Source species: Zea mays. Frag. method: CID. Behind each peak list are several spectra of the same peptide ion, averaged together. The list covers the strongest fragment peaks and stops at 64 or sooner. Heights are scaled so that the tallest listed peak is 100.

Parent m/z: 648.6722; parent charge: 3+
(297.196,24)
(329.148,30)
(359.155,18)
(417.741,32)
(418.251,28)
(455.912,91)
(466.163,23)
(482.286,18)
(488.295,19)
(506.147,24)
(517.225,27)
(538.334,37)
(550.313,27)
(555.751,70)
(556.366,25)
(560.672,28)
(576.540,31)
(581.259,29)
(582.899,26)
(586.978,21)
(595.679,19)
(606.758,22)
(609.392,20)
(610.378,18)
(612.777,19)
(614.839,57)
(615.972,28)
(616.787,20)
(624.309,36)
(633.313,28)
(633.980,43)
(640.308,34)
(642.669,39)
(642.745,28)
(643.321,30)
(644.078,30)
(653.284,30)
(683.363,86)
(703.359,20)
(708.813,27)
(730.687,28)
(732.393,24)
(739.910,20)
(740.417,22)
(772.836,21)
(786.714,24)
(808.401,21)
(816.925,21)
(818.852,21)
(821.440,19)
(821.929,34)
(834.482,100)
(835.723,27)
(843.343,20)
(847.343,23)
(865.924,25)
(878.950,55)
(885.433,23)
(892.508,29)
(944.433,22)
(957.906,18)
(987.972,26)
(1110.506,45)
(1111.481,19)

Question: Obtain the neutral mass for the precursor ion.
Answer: Evaluating 3 × (m/z − 1.00728) gives 1942.995 Da.

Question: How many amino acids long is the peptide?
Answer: Peptide length = 16 residues.

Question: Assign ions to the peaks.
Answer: y(4) 538.334 | y(5) +A 609.392 | y(7) +PQ 834.482 | y(7)++ 417.741 | y(9)++ +HK 550.313 | y(10)++ +E 614.839 | y(11)++ +H 683.363 | y(12)++ +L 739.910 | y(13)++ +Y 821.440 | b(4) 466.163 | b(9) 1110.506 | b(9)++ 555.751 | b(14)++ 816.925 | b(15)++ +H 885.433 | b(14)-NH3++ 808.401 | parent-H2O+++ 642.669 | y(12)++ isotope 740.417 | y(13)++ isotope 821.929

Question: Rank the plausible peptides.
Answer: GMNYLHEHKPQAIIHR
How sure: near certain

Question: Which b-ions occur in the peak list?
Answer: b4, b9, b14 and b15.

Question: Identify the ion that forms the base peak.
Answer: The ion y(7) accounts for m/z 834.482: the last 7 residues (PQAIIHR), charge 1+.

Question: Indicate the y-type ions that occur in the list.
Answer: y4, y5, y7, y9, y10, y11, y12 and y13.

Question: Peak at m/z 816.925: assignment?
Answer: At m/z 816.925 the ion is b(14)++, which denotes the first 14 residues (GMNYLHEHKPQAII), charge 2+.